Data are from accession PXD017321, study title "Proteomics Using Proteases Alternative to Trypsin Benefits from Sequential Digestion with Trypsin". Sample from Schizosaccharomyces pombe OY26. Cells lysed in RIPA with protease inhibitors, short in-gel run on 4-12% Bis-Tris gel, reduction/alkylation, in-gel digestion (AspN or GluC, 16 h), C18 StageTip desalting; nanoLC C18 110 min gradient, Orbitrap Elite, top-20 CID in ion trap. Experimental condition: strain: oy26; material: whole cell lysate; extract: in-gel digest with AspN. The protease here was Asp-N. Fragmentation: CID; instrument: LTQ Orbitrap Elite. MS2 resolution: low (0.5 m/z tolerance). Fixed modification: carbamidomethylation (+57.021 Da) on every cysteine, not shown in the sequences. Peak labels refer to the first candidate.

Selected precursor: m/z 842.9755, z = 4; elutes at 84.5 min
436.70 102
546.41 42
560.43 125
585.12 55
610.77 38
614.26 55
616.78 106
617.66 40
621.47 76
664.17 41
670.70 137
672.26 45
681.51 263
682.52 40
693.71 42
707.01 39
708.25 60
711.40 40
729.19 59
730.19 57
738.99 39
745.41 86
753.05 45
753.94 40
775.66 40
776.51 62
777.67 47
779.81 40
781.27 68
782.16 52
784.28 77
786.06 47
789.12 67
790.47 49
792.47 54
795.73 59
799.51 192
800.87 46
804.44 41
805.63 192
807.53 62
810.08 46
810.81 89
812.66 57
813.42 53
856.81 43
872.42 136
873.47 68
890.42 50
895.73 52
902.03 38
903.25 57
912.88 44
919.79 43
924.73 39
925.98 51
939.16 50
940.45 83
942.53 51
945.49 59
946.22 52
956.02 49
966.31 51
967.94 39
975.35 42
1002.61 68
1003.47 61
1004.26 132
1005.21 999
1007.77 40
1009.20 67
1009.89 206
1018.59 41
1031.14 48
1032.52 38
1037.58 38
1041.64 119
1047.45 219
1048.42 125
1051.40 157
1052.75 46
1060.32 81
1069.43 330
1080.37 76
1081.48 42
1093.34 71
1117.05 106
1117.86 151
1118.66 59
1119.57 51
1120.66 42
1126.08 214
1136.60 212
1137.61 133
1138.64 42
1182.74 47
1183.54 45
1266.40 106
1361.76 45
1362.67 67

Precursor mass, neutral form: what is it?
In daltons, 3367.873, from (m/z − 1.00728) × 4.

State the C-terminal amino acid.
L/I (leucine or isoleucine).

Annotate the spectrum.
560.43 [b10++], 614.26 [y6], 616.78 [b11++], 681.51 [b12++], 792.47 [b7], 1047.45 [y29+++], 1069.43 [y20++], 1126.08 [y21++], 1136.60 [y11], 1137.61 [y11 M+1], 1361.76 [b12]

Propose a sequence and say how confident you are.
TKNPVDHTLIIEPPVRLHGDPTVPKPNIASL
Probability: 0.98